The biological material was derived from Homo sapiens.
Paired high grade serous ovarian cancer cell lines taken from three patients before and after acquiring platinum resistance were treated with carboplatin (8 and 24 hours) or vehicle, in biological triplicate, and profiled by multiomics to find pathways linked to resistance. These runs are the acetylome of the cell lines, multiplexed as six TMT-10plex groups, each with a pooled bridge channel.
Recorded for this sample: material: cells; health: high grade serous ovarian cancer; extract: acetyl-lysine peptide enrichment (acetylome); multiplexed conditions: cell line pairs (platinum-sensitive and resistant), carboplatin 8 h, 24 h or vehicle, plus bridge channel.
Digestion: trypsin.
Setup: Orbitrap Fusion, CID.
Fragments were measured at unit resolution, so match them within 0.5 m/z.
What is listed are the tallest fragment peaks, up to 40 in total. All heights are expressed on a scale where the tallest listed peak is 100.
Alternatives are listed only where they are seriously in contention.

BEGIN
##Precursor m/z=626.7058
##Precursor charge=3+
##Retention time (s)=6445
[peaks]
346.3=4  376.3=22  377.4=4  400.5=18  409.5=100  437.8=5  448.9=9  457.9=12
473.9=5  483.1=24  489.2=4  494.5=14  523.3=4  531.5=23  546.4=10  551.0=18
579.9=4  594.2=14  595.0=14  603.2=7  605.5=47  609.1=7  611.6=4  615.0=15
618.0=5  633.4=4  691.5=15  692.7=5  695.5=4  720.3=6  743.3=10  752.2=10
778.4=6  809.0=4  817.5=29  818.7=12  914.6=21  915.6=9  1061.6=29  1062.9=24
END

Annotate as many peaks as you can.
409.5 (y5^2+) | 817.5 (y5) | 1061.6 (b7) | 483.1 (y6^2+) | 531.5 (b7^2+) | 376.3 (y1) | 914.6 (b6) | 457.9 (b6^2+) | 818.7 (y5 isotope) | 546.4 (y2) | 752.2 (b11^2+) | 448.9 (b6-H2O^2+) | 915.6 (b6 isotope) | 473.9 (y6-H2O^2+) | 579.9 (b8^2+) | 377.4 (y1 isotope) | 633.4 (y3)

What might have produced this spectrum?
#1 (+229.16)-LLEDTLFPSSK(+42.01)K(+229.16), firm

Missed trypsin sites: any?
The peptide contains none.

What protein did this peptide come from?
Chromosome alignment-maintaining phosphoprotein 1 (CHAMP1, Q96JM3), residues 607 to 618.